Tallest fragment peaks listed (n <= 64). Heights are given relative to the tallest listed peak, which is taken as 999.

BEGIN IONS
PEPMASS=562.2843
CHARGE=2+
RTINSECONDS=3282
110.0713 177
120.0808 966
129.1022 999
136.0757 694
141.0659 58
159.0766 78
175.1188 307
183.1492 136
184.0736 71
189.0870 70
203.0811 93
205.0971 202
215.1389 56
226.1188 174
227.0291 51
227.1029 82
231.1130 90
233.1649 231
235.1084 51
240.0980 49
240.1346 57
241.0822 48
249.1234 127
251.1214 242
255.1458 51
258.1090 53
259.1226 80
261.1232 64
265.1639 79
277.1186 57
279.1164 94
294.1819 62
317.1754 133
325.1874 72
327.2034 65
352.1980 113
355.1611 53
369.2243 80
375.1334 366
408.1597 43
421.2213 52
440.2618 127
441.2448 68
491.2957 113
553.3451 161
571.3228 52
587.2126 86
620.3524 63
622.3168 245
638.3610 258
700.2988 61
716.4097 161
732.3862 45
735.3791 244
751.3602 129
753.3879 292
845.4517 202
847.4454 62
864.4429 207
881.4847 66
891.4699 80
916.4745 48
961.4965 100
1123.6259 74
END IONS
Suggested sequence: MFEYLAPPR, probability 0.99
Elemental formula: C53H78N12O13S
Error: +0.8 ppm
Matched intensity: 34%
Bonds covered: 6 of 8
Order not shown by the fragments: M1-F2
Annotation: Imm-F (120.08) | Imm-Y (136.08) | y1+ (175.12) | a2+ (251.12) | y2-NH3+ (255.15) | b2+ (279.12) | y3-NH3+ (352.20) | y3+ (369.22) | b3+ (408.16) | y4+ (440.26) | y5+ (553.35) | y6+ (716.41) | y7+ (845.45)

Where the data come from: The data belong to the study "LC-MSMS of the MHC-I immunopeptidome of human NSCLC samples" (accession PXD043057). The specimen is from Homo sapiens. Experimental condition: material: lung tumor tissue; clinical group: non-small cell lung carcinoma; extract: MHC class I immunoprecipitation (W6/32), eluted peptides. There was no protease digestion in this experiment. Which instrument? orbitrap.